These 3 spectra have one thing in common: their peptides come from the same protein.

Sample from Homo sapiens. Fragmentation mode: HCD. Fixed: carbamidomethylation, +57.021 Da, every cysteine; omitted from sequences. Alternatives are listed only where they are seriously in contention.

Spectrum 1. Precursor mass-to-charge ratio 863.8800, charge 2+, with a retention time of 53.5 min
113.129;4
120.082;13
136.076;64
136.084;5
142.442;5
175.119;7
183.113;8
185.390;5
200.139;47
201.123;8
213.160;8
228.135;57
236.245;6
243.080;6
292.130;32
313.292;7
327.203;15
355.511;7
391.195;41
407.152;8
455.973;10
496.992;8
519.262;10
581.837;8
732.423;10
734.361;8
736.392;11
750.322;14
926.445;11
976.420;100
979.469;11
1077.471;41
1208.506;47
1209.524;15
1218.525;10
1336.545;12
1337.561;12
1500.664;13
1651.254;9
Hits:
* NLYQMTPEMWEER | 99%
Peak assignments:
113.129;4 ?
120.082;13 ?
136.076;64 immonium Y
136.084;5 ?
142.442;5 ?
175.119;7 y1
183.113;8 ?
185.390;5 ?
200.139;47 a2
201.123;8 ?
213.160;8 ?
228.135;57 b2
236.245;6 ?
243.080;6 ?
292.130;32 internal YQ
313.292;7 ?
327.203;15 ?
355.511;7 ?
391.195;41 b3
407.152;8 ?
455.973;10 ?
496.992;8 ?
519.262;10 b4
581.837;8 ?
732.423;10 ?
734.361;8 ?
736.392;11 ?
750.322;14 y5
926.445;11 ?
976.420;100 y7
979.469;11 ?
1077.471;41 y8
1208.506;47 y9
1209.524;15 ?
1218.525;10 ?
1336.545;12 y10
1337.561;12 ?
1500.664;13 ?
1651.254;9 ?

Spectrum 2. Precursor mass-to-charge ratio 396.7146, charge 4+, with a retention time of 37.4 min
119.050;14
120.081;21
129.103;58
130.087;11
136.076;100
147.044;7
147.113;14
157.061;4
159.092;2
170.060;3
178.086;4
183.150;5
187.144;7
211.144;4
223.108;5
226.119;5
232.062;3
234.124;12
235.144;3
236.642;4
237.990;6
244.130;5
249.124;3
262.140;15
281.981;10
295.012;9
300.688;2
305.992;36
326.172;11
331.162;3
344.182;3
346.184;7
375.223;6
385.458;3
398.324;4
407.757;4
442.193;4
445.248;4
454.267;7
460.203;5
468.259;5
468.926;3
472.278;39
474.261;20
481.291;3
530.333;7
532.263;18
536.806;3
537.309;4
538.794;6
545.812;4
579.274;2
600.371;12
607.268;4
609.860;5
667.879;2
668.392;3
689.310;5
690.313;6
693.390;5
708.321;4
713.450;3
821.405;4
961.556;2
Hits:
* YSDKEFTIKPLDK | 99%
Peak assignments:
119.050;14 ?
120.081;21 immonium F
129.103;58 y1-18
130.087;11 y1-17
136.076;100 immonium Y
147.044;7 ?
147.113;14 y1
157.061;4 ?
159.092;2 ?
170.060;3 ?
178.086;4 ?
183.150;5 internal PL-28
187.144;7 ?
211.144;4 internal PL
223.108;5 a2
226.119;5 ?
232.062;3 ?
234.124;12 ?
235.144;3 ?
236.642;4 y4^2
237.990;6 ?
244.130;5 y2-18
249.124;3 internal FT
262.140;15 y2
281.981;10 ?
295.012;9 ?
300.688;2 y5^2
305.992;36 ?
326.172;11 internal PLD
331.162;3 internal SDK
344.182;3 ?
346.184;7 ?
375.223;6 y3
385.458;3 ?
398.324;4 ?
407.757;4 y7^2
442.193;4 ?
445.248;4 y11^3
454.267;7 y4-18
460.203;5 internal SDKE
468.259;5 ?
468.926;3 ?
472.278;39 y4
474.261;20 y12^3
481.291;3 y8^2
530.333;7 ?
532.263;18 ?
536.806;3 y9-18^2
537.309;4 y9-18^2 M+1
538.794;6 ?
545.812;4 y9^2
579.274;2 ?
600.371;12 y5
607.268;4 ?
609.860;5 y10^2
667.879;2 ?
668.392;3 ?
689.310;5 ?
690.313;6 ?
693.390;5 ?
708.321;4 ?
713.450;3 y6
821.405;4 ?
961.556;2 ?

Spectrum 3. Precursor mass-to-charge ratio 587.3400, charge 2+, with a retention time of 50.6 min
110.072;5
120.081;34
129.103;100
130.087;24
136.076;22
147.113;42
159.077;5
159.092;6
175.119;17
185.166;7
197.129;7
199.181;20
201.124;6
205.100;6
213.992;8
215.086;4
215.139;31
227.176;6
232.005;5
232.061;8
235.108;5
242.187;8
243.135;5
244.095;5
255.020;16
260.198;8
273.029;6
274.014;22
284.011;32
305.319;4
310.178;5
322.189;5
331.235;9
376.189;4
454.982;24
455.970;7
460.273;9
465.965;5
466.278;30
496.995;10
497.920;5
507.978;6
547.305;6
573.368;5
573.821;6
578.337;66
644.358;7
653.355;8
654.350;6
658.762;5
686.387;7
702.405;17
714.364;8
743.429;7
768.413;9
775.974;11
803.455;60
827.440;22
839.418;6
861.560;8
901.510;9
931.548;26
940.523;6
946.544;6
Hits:
* ELKTEIEALK | 99%
Peak assignments:
110.072;5 ?
120.081;34 ?
129.103;100 y1-18
130.087;24 y1-17
136.076;22 ?
147.113;42 y1
159.077;5 ?
159.092;6 ?
175.119;17 ?
185.166;7 ?
197.129;7 ?
199.181;20 ?
201.124;6 ?
205.100;6 ?
213.992;8 ?
215.086;4 ?
215.139;31 a2
227.176;6 ?
232.005;5 ?
232.061;8 ?
235.108;5 ?
242.187;8 y2-18
243.135;5 b2
244.095;5 ?
255.020;16 ?
260.198;8 y2
273.029;6 ?
274.014;22 ?
284.011;32 ?
305.319;4 ?
310.178;5 ?
322.189;5 ?
331.235;9 y3
376.189;4 ?
454.982;24 ?
455.970;7 ?
460.273;9 y4
465.965;5 ?
466.278;30 y8^2
496.995;10 ?
497.920;5 ?
507.978;6 ?
547.305;6 ?
573.368;5 y5
573.821;6 ?
578.337;66 precursor-18^2
644.358;7 ?
653.355;8 ?
654.350;6 ?
658.762;5 ?
686.387;7 ?
702.405;17 y6
714.364;8 ?
743.429;7 ?
768.413;9 ?
775.974;11 ?
803.455;60 y7
827.440;22 ?
839.418;6 ?
861.560;8 ?
901.510;9 ?
931.548;26 y8
940.523;6 ?
946.544;6 ?

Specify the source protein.
Merlin (NF2, P35240).

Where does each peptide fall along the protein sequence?
NLYQMTPEMWEER (175-187), YSDKEFTIKPLDK (266-278), ELKTEIEALK (541-550).

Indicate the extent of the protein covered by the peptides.
36 out of 595 residues (6%).